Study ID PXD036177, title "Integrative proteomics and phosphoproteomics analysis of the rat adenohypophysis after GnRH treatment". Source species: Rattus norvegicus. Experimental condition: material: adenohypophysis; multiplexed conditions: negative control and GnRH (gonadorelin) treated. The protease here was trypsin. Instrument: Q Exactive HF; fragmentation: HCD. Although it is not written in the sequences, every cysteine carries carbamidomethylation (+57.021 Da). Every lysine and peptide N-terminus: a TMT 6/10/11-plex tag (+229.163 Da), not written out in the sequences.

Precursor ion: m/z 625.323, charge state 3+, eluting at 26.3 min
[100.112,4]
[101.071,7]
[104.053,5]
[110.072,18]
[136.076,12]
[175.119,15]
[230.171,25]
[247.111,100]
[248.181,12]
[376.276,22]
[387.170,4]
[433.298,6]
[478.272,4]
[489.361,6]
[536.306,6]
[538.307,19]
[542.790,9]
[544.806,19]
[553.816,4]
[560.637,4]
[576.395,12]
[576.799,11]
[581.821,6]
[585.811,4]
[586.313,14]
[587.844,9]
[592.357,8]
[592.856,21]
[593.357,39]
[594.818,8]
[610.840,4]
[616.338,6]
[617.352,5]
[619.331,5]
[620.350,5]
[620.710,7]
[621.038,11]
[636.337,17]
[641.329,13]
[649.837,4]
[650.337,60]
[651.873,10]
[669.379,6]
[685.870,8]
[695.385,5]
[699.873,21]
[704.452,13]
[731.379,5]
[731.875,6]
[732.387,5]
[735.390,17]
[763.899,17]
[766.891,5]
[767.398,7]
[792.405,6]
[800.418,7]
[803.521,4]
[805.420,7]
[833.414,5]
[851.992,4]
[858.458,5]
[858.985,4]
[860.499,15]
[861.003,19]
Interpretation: RGHVFEESQVAGTPM (0.99)
Modifications: only the fixed ones
Theoretical neutral mass: 1872.9355 Da
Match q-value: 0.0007
Peptide ends: one end was not made by the enzyme
Peak identities: {"101.071": "immonium Q", "104.053": "immonium M", "110.072": "immonium H", "230.171": "cleaved tag", "247.111": "y(2)", "387.170": "y(4)-H2O", "478.272": "b(6)^2", "542.790": "b(7)^2", "586.313": "b(8)^2", "641.329": "b(9)-H2O^2", "650.337": "b(9)^2", "699.873": "b(10)^2", "735.390": "b(11)^2", "763.899": "b(12)^2", "805.420": "b(13)-H2O^2"}